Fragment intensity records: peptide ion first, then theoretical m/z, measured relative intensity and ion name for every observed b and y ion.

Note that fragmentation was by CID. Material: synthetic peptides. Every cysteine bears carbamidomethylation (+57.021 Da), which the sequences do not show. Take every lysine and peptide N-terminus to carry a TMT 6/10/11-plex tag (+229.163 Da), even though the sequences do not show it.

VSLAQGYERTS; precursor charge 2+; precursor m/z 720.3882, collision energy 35
328.156 4 y5++
329.239 36 b1+
363.199 24 y3+
416.271 26 b2+
492.241 6 y4+
512.757 3 y9++
529.355 35 b3+
556.273 1 y10++
600.392 43 b4+
617.343 72 b9++
655.305 12 y5+
667.867 76 b10++
728.450 29 b5+
785.472 29 b6+
840.385 17 y7+
911.422 39 y8+
948.535 30 b7+
1024.506 22 y9+
1077.578 46 b8+
1111.538 100 y10+

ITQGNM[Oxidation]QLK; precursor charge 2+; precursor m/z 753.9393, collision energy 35
343.254 60 b1+
376.276 100 y1+
444.302 40 b2+
489.360 40 y2+
572.361 60 b3+
582.816 20 y8++
617.418 20 y3+
629.382 20 b4+
743.425 20 b5+
935.518 60 y6+
1018.519 20 b7+
1063.577 20 y7+
1131.603 60 b8+
1164.624 100 y8+

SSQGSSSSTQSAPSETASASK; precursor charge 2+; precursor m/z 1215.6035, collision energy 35
376.276 5 y1+
404.234 2 b2+
463.308 10 y2+
532.293 6 b3+
534.345 5 y3+
589.314 3 b4+
621.377 12 y4+
676.346 6 b5+
692.414 7 y5+
763.378 7 b6+
793.462 16 y6+
850.410 7 b7+
922.504 5 y7+
937.442 8 b8+
1009.536 5 y8+
1038.490 9 b9+
1057.506 1 y20++
1106.589 100 y9+
1166.549 24 b10+
1177.626 22 y10+
1253.581 27 b11+
1264.658 21 y11+
1324.618 54 b12+
1392.717 6 y12+
1421.671 1 b13+
1493.765 9 y13+
1508.703 5 b14+
1580.797 9 y14+
1637.745 10 b15+
1667.828 7 y15+
1738.793 4 b16+
1754.861 6 y16+
1809.830 5 b17+
1841.893 3 y17+
1896.862 3 b18+
1898.914 4 y18+
1967.899 3 b19+

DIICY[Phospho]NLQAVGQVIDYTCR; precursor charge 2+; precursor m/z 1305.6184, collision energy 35
436.197 3 y3+
458.281 10 b2+
571.365 17 b3+
599.261 57 y4+
641.316 1 y11++
714.288 22 y5+
731.396 8 b4+
818.909 1 y14++
827.372 16 y6+
926.440 25 y7+
974.426 7 b5+
1020.439 5 y16++
1054.499 10 y8+
1076.981 9 y17++
1088.469 17 b6+
1111.520 100 y9+
1133.523 4 y18++
1201.553 34 b7+
1210.589 37 y10+
1281.626 41 y11+
1329.611 36 b8+
1400.648 32 b9+
1409.684 18 y12+
1499.717 72 b10+
1522.768 12 y13+
1556.738 9 b11+
1636.811 8 y14+
1684.797 12 b12+
1783.865 13 b13+
1879.841 7 y15+
1896.949 14 b14+

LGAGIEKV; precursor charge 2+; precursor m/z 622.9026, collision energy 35
343.254 38 b1+
400.276 31 b2+
451.779 1 y7++
471.313 29 b3+
475.344 50 y2+
528.334 19 b4+
564.363 100 b7++
604.387 33 y3+
641.418 16 b5+
717.471 14 y4+
770.461 40 b6+
774.492 39 y5+
845.529 24 y6+
902.551 79 y7+
1127.719 1 b7+

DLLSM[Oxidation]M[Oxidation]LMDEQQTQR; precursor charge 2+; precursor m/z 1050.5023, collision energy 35
345.197 14 b1+
458.281 14 b2+
571.365 29 b3+
660.342 29 y5+
789.385 100 y6+
904.412 29 y7+
1311.620 29 b9+
1529.639 14 y12+